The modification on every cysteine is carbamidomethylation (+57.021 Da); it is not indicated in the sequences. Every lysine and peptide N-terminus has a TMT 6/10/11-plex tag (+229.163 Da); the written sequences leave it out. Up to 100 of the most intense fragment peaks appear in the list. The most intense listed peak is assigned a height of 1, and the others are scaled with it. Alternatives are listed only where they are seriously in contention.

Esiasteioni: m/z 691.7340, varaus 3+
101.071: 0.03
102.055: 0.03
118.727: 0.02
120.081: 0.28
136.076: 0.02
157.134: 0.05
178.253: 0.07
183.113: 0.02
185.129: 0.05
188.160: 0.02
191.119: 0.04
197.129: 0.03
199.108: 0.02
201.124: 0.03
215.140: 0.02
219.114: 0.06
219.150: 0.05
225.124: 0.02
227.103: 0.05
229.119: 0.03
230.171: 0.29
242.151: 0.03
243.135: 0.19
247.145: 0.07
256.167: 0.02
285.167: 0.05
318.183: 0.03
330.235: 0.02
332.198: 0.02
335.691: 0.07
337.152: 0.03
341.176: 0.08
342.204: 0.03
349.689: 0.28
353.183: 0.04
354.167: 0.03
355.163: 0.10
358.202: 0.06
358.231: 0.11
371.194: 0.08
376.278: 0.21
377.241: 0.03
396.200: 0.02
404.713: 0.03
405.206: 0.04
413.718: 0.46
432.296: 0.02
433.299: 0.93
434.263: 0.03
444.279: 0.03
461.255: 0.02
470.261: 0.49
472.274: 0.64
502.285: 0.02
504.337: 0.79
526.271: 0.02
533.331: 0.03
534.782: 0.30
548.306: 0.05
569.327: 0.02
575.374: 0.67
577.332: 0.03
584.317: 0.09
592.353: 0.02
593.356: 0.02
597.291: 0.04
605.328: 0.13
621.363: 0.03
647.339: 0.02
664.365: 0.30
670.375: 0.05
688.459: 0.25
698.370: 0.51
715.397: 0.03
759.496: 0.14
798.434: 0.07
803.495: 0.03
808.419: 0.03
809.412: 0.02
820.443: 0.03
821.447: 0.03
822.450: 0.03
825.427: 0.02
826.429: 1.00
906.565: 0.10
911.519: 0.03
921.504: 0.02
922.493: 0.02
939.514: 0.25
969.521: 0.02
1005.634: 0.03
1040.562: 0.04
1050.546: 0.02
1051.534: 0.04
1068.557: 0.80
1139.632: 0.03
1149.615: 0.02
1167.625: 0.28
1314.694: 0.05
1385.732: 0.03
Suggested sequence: QNPEQLEVFALAAGK
Confidence: confident, 99%
Chemical formula: C88[13C]8H155N21[15N]2O27
Precursor error: +6.3 ppm
Share of listed intensity explained: 78%
Cleavages seen: 14 of 14
Source protein: 1-deoxy-D-xylulose 5-phosphate reductoisomerase (dxr, B8FR31)
Protein positions: 23-37
Protein's organism: Desulfitobacterium hafniense
Order taken from the database: none
Annotated peaks:
101.07 Imm-Q
102.06 Imm-E
120.08 Imm-F
157.13 internal AL-28
185.13 internal AL
191.12 internal FA-28
199.11 internal PE-28
201.12 internal EV-28
215.14 internal LE-28
219.11 internal FA
219.15 internal VF-28
225.12 internal LE-18
227.10 internal PE
229.12 internal EV
230.17 intact tag
242.15 internal QL
243.14 internal LE
247.15 internal VF
256.17 internal ALA
318.18 internal VFA
330.24 a1
332.20 internal FAL
337.15 internal PEQ-18
342.20 internal LEV
353.18 internal EQL-18
355.16 internal PEQ
358.23 b1
371.19 internal EQL
376.28 y1
433.30 y2
444.28 a2
470.26 internal QLEV
472.27 b2
504.34 y3
569.33 b3
575.37 y4
597.29 internal PEQLE
670.38 a4
688.46 y5
698.37 b4
759.50 y6
798.43 a5
808.42 b5-18
826.43 b5
906.57 y7
911.52 a6
921.50 b6-18
922.49 b6-17
939.51 b6
1005.63 y8
1040.56 a7
1050.55 b7-18
1051.53 b7-17
1068.56 b7
1139.63 a8
1149.62 b8-18
1167.63 b8
1314.69 b9
1385.73 b10

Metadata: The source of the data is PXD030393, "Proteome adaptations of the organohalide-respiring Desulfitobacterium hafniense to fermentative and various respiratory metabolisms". Source organism: Desulfitobacterium hafniense DCB-2. Sample details: strain: DCB-2; material: cells; extract: OFF-Gel peptide fraction; fraction: 02. enzyme=trypsin. Instrument: Orbitrap Fusion Lumos, HCD.